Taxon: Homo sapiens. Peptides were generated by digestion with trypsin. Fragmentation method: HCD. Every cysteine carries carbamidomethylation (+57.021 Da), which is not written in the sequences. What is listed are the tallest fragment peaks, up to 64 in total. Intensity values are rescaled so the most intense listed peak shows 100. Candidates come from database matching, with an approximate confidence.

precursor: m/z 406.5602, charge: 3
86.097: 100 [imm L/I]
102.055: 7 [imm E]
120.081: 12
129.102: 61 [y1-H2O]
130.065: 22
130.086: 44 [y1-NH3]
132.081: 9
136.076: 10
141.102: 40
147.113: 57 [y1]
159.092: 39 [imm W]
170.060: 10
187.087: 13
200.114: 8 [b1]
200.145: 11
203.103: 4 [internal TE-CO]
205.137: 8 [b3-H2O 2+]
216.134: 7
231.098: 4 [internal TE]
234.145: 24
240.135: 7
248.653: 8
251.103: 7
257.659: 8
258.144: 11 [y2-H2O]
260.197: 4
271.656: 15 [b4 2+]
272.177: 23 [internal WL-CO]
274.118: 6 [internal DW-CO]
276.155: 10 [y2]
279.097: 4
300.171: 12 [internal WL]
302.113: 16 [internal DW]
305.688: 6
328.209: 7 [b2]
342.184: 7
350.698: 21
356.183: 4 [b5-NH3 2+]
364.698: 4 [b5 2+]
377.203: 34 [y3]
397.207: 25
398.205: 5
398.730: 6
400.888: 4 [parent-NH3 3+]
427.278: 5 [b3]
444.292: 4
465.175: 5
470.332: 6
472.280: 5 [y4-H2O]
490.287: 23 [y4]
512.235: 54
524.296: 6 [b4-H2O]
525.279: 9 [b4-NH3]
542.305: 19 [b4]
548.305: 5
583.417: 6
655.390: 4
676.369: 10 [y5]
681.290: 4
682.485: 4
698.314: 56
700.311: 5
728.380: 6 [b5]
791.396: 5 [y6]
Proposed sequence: [Carbamyl]-RKVDWLTEK [0.99]
Mods: carbamylation on the N-terminus
Molecular formula: C54H88N16O16
Calculated monoisotopic mass: 1216.6564 Da
Backbone bonds with an ion: 8 of 8
Neutral mass: 1216.659 Da